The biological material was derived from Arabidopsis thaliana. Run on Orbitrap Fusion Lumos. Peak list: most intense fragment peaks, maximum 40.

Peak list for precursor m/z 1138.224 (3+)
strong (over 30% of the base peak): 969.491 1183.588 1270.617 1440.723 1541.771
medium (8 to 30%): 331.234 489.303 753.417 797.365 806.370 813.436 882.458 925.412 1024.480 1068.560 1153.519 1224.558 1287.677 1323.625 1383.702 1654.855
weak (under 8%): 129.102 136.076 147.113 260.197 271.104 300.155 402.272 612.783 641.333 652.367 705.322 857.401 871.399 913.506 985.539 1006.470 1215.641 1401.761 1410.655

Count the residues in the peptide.
Peptide length = 33 residues.

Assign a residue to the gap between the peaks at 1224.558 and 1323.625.
The interval measures 99.067 and matches valine (V), residue mass 99.068.

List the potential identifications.
GKAETM(ox)AGYVEAVSNSFITGISDVSETYSAAIK (very high)

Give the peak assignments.
129.102 [y1-H2O], 136.076 [Imm-Y], 147.113 [y1], 260.197 [y2], 300.155 [int(VEA)], 331.234 [y3], 402.272 [y4], 489.303 [y5], 612.783 [b12++], 641.333 [b7-CH4SO], 652.367 [y6], 705.322 [b7], 753.417 [y7], 797.365 [b16-H2O++], 806.370 [b16++], 871.399 [b17-NH3++], 882.458 [y8], 925.412 [b9], 969.491 [y9], 1006.470 [b10-H2O], 1024.480 [b10], 1068.560 [y10], 1153.519 [b11], 1183.588 [y11], 1224.558 [b12], 1270.617 [y12], 1323.625 [b13], 1383.702 [y13], 1410.655 [b14], 1440.723 [y14], 1541.771 [y15], 1654.855 [y16]

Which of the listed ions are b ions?
b7, b9, b10, b11, b12, b13, b14 and b16.